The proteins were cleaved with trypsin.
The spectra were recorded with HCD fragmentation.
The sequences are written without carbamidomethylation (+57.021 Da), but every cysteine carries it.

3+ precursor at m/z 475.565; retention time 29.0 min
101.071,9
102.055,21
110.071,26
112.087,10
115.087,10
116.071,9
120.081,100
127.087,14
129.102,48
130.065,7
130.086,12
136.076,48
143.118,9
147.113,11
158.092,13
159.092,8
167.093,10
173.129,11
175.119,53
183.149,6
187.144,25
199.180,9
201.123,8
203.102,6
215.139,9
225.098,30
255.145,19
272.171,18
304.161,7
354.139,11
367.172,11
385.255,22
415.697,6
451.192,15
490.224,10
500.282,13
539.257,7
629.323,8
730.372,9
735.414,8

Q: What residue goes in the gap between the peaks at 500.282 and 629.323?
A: The observed gap, 129.041, agrees with the residue mass of glutamate (E), 129.043.

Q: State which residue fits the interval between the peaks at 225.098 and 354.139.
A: The gap amounts to 129.041; the matching residue is glutamate (E) at residue mass 129.043.

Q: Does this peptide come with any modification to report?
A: None to report.

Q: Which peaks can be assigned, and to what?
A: 175.119: y(1), 272.171: y(2), 385.255: y(3), 500.282: y(4), 629.323: y(5), 730.372: y(6), 225.098: b(2), 354.139: b(3), 451.192: b(4), 158.092: y(1)-NH3, 255.145: y(2)-NH3, 102.055: imm(E), 110.071: imm(H), 112.087: imm(R-NH3), 120.081: imm(F)

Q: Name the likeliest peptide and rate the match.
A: SHEPPFTEDLPR 99%

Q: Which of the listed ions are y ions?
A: y1, y2, y3, y4, y5 and y6.